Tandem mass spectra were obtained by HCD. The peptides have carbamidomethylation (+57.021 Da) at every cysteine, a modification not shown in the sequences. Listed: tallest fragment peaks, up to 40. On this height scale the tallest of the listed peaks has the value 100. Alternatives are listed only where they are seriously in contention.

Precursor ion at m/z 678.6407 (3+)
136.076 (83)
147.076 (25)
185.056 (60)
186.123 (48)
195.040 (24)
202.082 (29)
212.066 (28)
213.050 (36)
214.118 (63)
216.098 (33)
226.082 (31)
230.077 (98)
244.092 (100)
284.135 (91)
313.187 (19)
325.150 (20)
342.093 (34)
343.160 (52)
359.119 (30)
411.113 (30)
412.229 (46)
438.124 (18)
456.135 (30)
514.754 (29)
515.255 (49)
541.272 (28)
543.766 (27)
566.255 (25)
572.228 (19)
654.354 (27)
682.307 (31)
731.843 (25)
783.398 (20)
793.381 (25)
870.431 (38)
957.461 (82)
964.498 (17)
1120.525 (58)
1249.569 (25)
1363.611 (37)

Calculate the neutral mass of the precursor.
2032.900 Da = 3 × (m/z − 1.00728).

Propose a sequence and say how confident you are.
DNENVVNEYSSELEKHQ
Confidence in the match: confident
Runners-up: none close

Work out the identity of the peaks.
ion	m/z
y1	147.076
y2	284.135
y3	412.229
y4	541.272
y5	654.354
y6	783.398
y7	870.431
y8	957.461
y9	1120.525
y10	1249.569
y11	1363.611
y11^2+	682.307
y12^2+	731.843
b2	230.077
b3	359.119
b5	572.228
b2-18	212.066
b2-17	213.050
b3-17	342.093
b4-17	456.135
a2	202.082
int(NV-28)	186.123
int(NV)	214.118
int(NE-28)	216.098
int(NE-18)	226.082
int(NE)	244.092
int(NVV)	313.187
int(ENV-18)	325.150
int(ENV)	343.160
immonium Y	136.076

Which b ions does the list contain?
b2, b3 and b5.

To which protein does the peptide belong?
Fibrinogen beta chain (FGB, P02675), residues 164 to 180.

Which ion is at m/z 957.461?
m/z 957.461 represents y8, namely the last 8 residues (SSELEKHQ), charge 1+.